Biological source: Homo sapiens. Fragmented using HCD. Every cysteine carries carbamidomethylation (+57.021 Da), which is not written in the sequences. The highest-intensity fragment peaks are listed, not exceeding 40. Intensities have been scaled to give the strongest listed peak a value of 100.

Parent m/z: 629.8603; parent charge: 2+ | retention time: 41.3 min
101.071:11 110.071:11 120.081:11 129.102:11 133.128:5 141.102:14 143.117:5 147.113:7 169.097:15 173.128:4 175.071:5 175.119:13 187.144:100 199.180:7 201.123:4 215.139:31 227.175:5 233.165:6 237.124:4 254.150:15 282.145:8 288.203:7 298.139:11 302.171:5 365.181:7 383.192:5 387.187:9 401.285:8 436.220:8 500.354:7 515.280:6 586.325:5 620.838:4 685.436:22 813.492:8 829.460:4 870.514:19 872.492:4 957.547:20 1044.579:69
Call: TLSSGQGQVLLR (0.99)
Mods: none; Molecular formula: C53H95N17O18; Monoisotopic mass: 1257.7041 Da; Bonds covered: 9 of 11; From protein: Extended synaptotagmin-1 (ESYT1, Q9BSJ8); Residues: 896-907; Taxon: Homo sapiens; Measured neutral mass: 1257.706 Da
Identified fragments:
immonium Q	101.07
internal LS-CO	173.13
internal SS	175.07
y1+	175.12
a2+	187.14
internal LL-CO	199.18
internal LS	201.12
b2+	215.14
internal LL	227.18
y2+	288.20
b3+	302.17
y3+	401.29
y4+	500.35
y6+	685.44
y7+	813.49
y8+	870.51
y9+	957.55
y10+	1044.58